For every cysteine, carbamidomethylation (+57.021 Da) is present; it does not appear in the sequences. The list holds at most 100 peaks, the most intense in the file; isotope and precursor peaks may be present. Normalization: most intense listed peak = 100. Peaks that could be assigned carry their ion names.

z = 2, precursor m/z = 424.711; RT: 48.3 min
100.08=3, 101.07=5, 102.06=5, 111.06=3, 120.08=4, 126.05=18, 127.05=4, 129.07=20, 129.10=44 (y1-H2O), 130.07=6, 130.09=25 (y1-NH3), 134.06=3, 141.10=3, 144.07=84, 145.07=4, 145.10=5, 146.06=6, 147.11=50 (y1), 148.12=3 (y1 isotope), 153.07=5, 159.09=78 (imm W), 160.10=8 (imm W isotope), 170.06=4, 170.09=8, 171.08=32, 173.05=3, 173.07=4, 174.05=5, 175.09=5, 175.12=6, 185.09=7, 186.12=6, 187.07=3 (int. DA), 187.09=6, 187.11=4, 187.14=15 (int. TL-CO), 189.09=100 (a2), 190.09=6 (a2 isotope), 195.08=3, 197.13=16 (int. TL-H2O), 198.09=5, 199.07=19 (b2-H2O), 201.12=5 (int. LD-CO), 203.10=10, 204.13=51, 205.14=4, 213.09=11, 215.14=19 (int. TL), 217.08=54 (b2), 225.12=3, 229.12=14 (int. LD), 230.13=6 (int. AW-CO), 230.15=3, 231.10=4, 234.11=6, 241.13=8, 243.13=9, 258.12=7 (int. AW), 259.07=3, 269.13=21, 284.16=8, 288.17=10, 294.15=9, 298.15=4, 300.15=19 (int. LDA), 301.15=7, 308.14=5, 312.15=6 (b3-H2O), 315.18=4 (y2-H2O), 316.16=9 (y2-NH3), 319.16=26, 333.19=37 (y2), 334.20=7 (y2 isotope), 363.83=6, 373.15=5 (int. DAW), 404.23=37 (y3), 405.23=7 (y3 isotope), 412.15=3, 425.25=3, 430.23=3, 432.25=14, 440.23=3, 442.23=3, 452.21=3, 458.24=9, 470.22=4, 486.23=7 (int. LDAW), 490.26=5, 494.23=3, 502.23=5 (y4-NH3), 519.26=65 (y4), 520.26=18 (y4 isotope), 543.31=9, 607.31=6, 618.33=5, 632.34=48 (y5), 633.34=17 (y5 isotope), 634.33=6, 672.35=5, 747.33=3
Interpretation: DTLDAWK
Estimated probability: 99%
Calculated mass: 847.4076 Da; From protein: DnaJ homolog subfamily C member 13 (DNAJC13, O75165); Protein positions: 1281-1287; Precursor neutral mass: 847.407 Da; Order taken from the database: D1-T2

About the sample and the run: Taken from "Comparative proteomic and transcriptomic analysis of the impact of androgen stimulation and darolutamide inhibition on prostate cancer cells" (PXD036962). Sample source (organism): Homo sapiens. Conditions of this sample: strain: VCaP; material: prostate cancer cell line. Digestion protease: trypsin. Peptides were fragmented with HCD and the spectra were recorded on Q Exactive Plus.